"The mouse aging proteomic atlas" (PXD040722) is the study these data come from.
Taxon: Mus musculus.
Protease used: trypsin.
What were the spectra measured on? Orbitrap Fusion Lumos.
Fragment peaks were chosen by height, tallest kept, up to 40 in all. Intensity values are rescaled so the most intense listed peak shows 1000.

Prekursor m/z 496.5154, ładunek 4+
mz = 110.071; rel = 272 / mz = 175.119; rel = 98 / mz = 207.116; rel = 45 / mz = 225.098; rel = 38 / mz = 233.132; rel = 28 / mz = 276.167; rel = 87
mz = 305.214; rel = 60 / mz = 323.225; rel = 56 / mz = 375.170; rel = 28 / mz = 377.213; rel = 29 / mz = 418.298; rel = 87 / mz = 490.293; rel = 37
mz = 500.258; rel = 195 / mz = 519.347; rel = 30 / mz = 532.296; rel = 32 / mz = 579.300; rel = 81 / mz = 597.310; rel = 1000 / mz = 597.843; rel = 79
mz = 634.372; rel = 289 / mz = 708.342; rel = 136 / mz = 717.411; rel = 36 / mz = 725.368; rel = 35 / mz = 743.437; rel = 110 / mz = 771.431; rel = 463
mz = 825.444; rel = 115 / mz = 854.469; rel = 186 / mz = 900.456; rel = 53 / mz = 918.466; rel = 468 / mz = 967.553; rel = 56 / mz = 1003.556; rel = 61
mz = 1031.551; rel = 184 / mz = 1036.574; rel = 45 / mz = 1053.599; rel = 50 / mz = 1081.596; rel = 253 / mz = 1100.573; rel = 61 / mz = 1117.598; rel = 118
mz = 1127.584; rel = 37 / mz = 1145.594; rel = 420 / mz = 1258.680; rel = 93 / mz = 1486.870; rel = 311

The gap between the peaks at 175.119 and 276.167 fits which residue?
Gap 101.048: threonine (T), residue mass 101.048.

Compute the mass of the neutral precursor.
1982.032 Da, which is the difference m/z − 1.00728 multiplied by 4.

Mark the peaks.
175.12 -> y1 +R; 276.17 -> y2 +T; 207.12 -> y3 2+ +H; 500.26 -> y4 +S; 597.31 -> y5 +P; 725.37 -> y6 +Q; 418.30 -> b1 +(+304.21)-L; 519.35 -> b2 +T; 634.37 -> b3 +N(+0.98); 771.43 -> b4 +H; 918.47 -> b5 +M(+15.99); 1031.55 -> b6 +I; 1145.59 -> b7 +N; 1258.68 -> b8 +L; 579.30 -> y5-H2O; 708.34 -> y6-NH3; 377.21 -> b4-H2O 2+; 854.47 -> b5-CH4SO; 900.46 -> b5-H2O; 967.55 -> b6-CH4SO; 1081.60 -> b7-CH4SO; 1127.58 -> b7-H2O; 743.44 -> a4; 1003.56 -> a6; 1117.60 -> a7; 225.10 -> int(SH); 375.17 -> int(M(+15.99)IN); 110.07 -> H immonium; 305.21 -> whole tag

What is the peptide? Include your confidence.
(+304.21)-LTN(+0.98)HM(+15.99)INLQPSHTR, 98%

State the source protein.
NADH-ubiquinone oxidoreductase chain 4 (Mtnd4, P03911), residues 419 to 432 (not unique: other genes encoding it, 1).

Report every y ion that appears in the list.
y1, y2, y3, y4, y5 and y6.

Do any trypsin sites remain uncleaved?
No site was missed.